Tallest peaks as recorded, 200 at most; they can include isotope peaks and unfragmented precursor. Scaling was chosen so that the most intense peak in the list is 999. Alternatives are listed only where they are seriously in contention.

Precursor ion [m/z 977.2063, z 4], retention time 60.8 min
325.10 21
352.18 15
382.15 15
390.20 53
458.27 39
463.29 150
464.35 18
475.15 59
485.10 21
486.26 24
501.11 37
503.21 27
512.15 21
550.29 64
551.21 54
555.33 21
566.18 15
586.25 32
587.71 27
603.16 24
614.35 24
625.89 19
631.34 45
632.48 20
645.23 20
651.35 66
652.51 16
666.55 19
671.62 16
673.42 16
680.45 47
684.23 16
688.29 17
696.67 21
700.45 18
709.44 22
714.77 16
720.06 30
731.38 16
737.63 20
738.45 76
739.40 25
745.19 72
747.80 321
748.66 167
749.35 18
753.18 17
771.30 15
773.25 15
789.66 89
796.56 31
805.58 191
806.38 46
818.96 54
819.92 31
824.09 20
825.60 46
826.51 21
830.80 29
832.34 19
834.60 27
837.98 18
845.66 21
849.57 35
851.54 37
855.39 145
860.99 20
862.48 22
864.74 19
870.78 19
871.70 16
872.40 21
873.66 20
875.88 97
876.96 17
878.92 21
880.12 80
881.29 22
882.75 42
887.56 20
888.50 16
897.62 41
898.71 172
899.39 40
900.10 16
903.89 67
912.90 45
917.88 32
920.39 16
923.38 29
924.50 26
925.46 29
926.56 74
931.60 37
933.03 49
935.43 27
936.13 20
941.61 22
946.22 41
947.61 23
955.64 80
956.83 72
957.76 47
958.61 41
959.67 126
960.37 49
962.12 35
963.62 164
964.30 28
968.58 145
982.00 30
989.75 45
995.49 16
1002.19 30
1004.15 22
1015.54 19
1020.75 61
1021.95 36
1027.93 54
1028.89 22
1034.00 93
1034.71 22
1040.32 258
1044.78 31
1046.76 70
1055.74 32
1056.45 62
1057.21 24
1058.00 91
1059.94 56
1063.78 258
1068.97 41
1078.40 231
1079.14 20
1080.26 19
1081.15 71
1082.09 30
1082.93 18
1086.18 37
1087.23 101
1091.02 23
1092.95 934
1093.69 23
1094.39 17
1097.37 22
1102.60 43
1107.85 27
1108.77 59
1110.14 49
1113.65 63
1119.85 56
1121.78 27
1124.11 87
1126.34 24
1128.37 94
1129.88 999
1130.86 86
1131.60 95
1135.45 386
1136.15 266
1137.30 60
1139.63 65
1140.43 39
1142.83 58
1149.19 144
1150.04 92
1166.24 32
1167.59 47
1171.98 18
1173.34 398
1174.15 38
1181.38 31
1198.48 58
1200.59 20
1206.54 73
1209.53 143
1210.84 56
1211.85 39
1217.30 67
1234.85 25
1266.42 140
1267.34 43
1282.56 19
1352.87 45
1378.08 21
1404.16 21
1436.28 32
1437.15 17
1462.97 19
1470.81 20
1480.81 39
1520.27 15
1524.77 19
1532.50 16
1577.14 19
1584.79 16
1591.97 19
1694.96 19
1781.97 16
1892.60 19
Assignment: SGNMIQSANDK(+229.16)NFDDEDSVDGNRPSSASSTSSK(+229.16)
Probability correct: 99%
Not ruled out: -
Mods: a TMT 6/10/11-plex tag on K11 and a TMT 6/10/11-plex tag on K33
Matched intensity: 36%
Protein: CLIP-associating protein 1 (CLASP1, Q7Z460)
Protein positions: 229-261
Observed mass: 3904.796 Da
Peak labels:
  390.20 b4+
  463.29 y2+
  464.35 y2+ iso1
  503.21 b5+
  550.29 y3+
  631.34 b6+
  632.48 b6+ iso1
  651.35 y4+
  652.51 y4+ iso1
  738.45 y5+
  739.40 y5+ iso1
  747.80 y13++
  805.58 y14++
  825.60 y6+
  826.51 y6+ iso1
  855.39 y15++
  898.71 y16++
  963.62 y23+++
  1034.00 y25-H2O+++
  1063.78 y26+++
  1078.40 y19++
  1092.95 y27+++
  1135.45 y20++ or y28+++
  1149.19 b19++
  1167.59 y10+
  1173.34 y29+++
  1209.53 y21++
  1266.42 y22++

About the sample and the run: Species: Homo sapiens. Live SH-SY5Y cells treated with probe (5 µM) ± competitor (25 µM) 30 min; lysis, CuAAC click to biotin-azide, MeOH/CHCl3 precipitation, reduction/alkylation, streptavidin enrichment, on-bead trypsin digestion, TMT labelling, fractionation; Orbitrap Fusion Lumos. Proteolytic enzyme: trypsin. Instrument and fragmentation method: Orbitrap Fusion Lumos, CID. Fragment m/z values are accurate only to about 0.5.